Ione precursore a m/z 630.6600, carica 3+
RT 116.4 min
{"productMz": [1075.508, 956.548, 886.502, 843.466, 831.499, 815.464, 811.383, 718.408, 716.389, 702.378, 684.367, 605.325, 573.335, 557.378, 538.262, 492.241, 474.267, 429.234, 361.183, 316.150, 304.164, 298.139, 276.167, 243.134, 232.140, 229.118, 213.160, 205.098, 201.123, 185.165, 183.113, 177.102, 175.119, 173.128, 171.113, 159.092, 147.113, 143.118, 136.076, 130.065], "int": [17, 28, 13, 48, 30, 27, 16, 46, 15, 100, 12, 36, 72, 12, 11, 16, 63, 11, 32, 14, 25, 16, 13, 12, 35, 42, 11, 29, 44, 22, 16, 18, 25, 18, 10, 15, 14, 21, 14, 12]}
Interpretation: LDLM(+15.99)DKGTNALEVLEGR
Reliability: 0.99
Theoretical neutral mass: 1888.9564 Da
Precursor error: +0.9 ppm
Matched intensity: 52%
Backbone bonds with an ion: 9 of 16
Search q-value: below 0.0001
Identified fragments:
- y1, 175.12
- int VL-CO, 185.17
- a2, 201.12
- int VL, 213.16
- b2, 229.12
- y2, 232.14
- int LE, 243.13
- y3, 361.18
- y4, 474.27
- b10(2+), 538.26
- y5, 573.34
- y6-H2O, 684.37
- y6, 702.38
- y7, 815.46
- y8, 886.50
- b10, 1075.51
Likely also present: GFVLGNDGVLLR, 2+, precursor 630.36. Ions: b2 205.10, b3 304.16, y5 557.38, y8 843.47, y9 956.55

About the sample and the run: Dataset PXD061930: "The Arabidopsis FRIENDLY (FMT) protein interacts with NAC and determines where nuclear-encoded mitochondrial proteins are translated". Sample species: Arabidopsis thaliana. Sample conditions: material: seedlings; time: 8 days growth, 6 h biotin labelling; medium: liquid medium; extract: streptavidin-purified biotinylated proteins, on-bead trypsin digest. The digesting enzyme was trypsin. The spectra were recorded on Q Exactive Plus.